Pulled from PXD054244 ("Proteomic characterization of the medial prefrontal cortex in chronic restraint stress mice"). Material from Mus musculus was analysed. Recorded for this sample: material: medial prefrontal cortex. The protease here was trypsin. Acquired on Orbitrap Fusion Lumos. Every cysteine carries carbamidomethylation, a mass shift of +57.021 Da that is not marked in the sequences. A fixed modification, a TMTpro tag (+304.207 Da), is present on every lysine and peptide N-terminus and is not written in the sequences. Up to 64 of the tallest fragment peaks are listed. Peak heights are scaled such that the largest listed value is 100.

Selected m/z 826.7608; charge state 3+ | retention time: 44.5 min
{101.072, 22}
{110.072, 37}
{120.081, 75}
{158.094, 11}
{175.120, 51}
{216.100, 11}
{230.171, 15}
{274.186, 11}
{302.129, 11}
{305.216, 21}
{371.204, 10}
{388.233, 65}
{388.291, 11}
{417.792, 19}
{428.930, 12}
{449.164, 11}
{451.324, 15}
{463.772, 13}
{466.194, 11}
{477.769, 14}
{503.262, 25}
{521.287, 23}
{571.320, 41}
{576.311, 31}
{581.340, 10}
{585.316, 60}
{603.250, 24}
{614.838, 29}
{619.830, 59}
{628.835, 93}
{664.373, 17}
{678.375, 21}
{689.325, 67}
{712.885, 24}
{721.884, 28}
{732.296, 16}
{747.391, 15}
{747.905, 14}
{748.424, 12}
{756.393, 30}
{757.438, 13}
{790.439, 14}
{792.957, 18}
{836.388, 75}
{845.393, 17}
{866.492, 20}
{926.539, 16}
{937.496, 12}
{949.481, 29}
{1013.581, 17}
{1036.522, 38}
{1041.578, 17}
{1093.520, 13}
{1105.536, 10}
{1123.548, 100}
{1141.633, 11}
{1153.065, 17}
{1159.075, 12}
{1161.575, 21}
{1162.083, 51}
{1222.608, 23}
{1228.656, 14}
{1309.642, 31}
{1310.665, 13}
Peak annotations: 1123.548 y(10), 628.835 b(9)^2+, 836.388 y(7), 120.081 imm. F, 689.325 y(6), 388.233 y(3), 585.316 b(8)^2+, 619.830 b(9)-18^2+, 175.120 y(1), 1036.522 y(9), 1309.642 y(12), 576.311 b(8)-18^2+, 756.393 b(12)-18^2+, 949.481 y(8), 721.884 b(11)^2+, 503.262 y(4), 712.885 b(11)-18^2+, 521.287 b(7)^2+, 1222.608 y(11), 101.072 imm. Q, 305.216 cleaved tag, 678.375 b(10)^2+, 1041.578 b(7), 1013.581 a(7), 790.439 b(5)-17, 477.769 b(6)^2+, 937.496 b(6)-17, 158.094 y(1)-17, 274.186 y(2), 216.100 int(SQ), 1105.536 y(10)-18, 371.204 y(3)-17
Possible identities:
1. RATSSFSQSVSSLFGEDNVR	very strong, 99%
Formula: C99[13C]7H169N29[15N]2O37; Precursor error: +5.4 ppm; Intensity explained: 66%; Backbone bonds with an ion: 13 of 19; From protein: BRI3-binding protein (Bri3bp, Q8BXV2); Location: 54-73; Taxon: Mus musculus; Precursor neutral mass: 2477.261 Da; Order not fixed by the main ion series: R1-F6, G15-E16